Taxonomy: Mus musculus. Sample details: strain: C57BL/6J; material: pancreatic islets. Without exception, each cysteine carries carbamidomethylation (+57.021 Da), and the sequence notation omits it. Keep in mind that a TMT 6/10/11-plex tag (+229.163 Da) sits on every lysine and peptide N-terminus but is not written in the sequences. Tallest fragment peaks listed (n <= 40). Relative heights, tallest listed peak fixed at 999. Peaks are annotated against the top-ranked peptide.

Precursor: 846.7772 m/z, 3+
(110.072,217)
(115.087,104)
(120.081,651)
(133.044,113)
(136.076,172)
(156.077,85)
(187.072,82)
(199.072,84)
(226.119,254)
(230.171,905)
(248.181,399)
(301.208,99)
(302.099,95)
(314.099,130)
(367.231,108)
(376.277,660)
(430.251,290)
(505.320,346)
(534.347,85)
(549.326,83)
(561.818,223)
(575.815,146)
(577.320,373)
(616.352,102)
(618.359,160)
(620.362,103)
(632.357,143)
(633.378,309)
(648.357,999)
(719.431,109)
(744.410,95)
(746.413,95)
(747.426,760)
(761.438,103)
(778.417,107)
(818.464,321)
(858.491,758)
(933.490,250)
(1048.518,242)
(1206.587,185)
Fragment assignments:
120.081: imm. F
187.072: AN[+0.9840] internal
226.119: PQ internal
230.171: tag ion
301.208: b1
302.099: AN[+0.9840]D internal
376.277: y1
430.251: b2
505.320: y2
549.326: a3
577.320: b3
616.352: y3-NH3
620.362: a4
633.378: y3
648.357: b4
719.431: a5
744.410: y4-NH3
747.426: b5
761.438: y4
818.464: b6
858.491: y5
933.490: b7
1048.518: b8
1206.587: b10
Best match: AEFAVAN[+0.9840]DTGFVDIPQQEK
Match confidence: 0.99
Not ruled out: none close
Formula: C108[13C]8H178N24[15N]2O37 | Theoretical neutral mass: 2537.3055 Da | Error: +1.7 ppm | Cleavages seen: 14 of 18 | Source protein: Procathepsin L (Ctsl, P06797) | Observed mass: 2537.310 Da